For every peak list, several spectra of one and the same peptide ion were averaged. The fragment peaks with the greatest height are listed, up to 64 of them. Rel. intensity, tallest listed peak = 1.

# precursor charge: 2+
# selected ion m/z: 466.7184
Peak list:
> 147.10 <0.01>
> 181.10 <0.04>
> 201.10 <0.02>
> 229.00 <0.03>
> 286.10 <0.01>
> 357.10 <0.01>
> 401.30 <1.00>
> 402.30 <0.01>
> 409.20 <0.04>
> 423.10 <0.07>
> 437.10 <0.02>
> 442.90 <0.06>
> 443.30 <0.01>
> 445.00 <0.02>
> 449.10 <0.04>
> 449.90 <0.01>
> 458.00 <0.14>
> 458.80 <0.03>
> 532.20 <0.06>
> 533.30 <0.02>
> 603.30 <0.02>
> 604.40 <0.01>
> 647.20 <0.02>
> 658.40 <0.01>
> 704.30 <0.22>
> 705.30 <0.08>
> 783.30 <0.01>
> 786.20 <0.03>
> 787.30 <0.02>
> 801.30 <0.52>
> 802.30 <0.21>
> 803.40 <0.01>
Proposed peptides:
1) MPGDAWQK	0.99
Elemental formula: C41H61N11O12S; Theoretical neutral mass: 931.4222 Da; Protein: 1,4-alpha-glucan branching enzyme GlgB (glgB, P07762); Order not fixed by the main ion series: A5-Q7
Assigned peaks: a2 at 201.10, b2 at 229.00, y7^2 at 401.30, y4 at 532.20, y4 M+1 at 533.30, y5 at 647.20, y6 at 704.30, y6 M+1 at 705.30, b7 at 786.20, y7 at 801.30, y7 M+1 at 802.30

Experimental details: The sample derives from Escherichia coli. The technique used to fragment the peptides was CID. Fragment masses are of low resolution, good to about 0.5 m/z.